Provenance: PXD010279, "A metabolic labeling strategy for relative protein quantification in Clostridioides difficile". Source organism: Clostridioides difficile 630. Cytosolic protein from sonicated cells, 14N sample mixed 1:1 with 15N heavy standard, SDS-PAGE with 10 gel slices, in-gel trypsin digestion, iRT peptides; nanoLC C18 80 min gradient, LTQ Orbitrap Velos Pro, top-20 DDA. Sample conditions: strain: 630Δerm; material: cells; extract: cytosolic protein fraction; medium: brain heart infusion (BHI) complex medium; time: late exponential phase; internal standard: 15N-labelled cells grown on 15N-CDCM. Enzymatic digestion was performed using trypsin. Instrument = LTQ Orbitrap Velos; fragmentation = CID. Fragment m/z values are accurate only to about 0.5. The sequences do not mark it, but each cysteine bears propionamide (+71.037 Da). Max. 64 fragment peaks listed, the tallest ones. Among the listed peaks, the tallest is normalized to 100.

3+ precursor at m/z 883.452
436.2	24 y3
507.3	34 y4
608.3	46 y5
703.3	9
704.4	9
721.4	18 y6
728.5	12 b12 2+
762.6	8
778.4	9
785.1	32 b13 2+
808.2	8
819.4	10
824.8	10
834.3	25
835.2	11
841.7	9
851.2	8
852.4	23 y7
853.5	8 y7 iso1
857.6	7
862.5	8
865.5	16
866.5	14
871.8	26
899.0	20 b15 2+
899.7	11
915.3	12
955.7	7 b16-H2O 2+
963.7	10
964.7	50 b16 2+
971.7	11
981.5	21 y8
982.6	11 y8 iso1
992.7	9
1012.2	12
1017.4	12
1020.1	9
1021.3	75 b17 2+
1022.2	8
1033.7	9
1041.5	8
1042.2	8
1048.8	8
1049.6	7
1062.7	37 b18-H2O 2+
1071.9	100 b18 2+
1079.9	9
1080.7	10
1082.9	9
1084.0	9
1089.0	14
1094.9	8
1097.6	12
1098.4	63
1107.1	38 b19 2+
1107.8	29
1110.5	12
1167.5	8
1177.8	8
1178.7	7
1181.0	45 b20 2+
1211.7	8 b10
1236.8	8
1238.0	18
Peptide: ALELNNWLEKDELVEMLTAFNR
Reliability: 99%
PTMs: none
Chemical formula: C118H186N30O37S
Monoisotopic mass: 2647.3316 Da
Matched intensity: 53%
Bond coverage: 10 of 21
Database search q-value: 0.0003
Protein match: Glycine--tRNA ligase beta subunit (glyS, Q182B8)
Taxon: Clostridioides difficile
Residues the ladder does not order: A1-K10, D11-E12, N21-R22